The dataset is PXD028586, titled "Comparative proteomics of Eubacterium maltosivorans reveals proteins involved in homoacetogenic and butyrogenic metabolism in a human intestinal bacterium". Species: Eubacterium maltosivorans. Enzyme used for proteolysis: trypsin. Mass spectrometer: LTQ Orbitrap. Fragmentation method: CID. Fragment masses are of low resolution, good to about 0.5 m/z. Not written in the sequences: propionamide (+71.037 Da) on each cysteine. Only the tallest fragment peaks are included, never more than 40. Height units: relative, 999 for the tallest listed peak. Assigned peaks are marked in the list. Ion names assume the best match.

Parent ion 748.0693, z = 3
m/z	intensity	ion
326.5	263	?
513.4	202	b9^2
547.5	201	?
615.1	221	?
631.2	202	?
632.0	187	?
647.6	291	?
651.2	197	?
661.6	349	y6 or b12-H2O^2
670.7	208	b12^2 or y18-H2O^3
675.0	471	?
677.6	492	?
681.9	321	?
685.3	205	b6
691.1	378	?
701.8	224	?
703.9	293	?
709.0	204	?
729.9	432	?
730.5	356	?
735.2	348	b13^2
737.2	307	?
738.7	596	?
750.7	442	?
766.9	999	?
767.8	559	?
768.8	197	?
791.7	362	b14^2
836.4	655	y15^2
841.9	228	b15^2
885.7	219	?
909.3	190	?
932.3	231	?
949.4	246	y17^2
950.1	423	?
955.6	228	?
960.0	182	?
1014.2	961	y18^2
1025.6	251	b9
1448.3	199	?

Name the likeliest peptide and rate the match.
SQELINQLVEKGELTVEQGK 99%

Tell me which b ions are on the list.
b6, b9, b13, b14 and b15.

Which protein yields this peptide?
Aspartyl beta-hydroxylase (CPZ25_014835, A0A4P9CAE0), residues 28 to 47.